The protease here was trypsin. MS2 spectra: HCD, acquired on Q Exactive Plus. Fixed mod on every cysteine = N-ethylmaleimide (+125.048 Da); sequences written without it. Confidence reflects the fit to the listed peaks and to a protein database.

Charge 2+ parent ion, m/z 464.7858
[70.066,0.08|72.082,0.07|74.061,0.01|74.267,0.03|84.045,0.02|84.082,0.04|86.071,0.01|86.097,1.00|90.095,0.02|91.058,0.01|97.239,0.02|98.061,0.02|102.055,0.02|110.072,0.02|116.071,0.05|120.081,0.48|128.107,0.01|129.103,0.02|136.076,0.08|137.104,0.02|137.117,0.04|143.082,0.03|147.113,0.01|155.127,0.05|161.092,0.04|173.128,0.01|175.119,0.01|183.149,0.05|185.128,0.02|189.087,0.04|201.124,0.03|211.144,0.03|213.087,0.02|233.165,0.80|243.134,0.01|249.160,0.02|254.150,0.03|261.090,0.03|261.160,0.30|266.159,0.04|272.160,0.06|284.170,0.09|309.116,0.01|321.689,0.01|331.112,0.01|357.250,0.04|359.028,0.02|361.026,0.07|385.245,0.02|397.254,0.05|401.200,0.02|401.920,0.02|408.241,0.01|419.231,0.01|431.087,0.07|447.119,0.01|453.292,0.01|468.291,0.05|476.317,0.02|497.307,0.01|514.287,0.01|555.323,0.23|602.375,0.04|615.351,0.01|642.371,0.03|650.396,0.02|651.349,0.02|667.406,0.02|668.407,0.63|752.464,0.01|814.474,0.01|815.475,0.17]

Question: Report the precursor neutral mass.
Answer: The calculation (m/z − 1.00728) × 2 returns 927.557 Da.

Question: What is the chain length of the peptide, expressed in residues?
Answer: Peptide length = 8 residues.

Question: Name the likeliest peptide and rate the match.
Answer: LFLSAIEK[Label:13C(6)15N(2)] - 99%

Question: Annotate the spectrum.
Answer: 84.045 E-18 immonium, 86.097 L/I immonium, 102.055 E immonium, 120.081 F immonium, 137.117 y1-18, 155.127 y1, 173.128 internal LS-28, 185.128 internal AI, 201.124 internal LS, 233.165 a2, 243.134 internal IE, 254.150 internal LSA-18, 261.160 b2, 266.159 y2-18, 272.160 internal LSA, 284.170 y2, 385.245 internal LSAI, 397.254 y3, 408.241 y7^2+, 419.231 internal FLSA, 468.291 y4, 555.323 y5, 650.396 y6-18, 668.407 y6, 815.475 y7

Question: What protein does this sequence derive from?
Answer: Luciferin 4-monooxygenase (Dmel\CG6178, Q9VCC6), residues 271 to 278.

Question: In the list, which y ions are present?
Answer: y1, y2, y3, y4, y5, y6 and y7.

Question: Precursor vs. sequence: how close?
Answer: Calculated m/z 464.7833 implies an error of +5.4 ppm.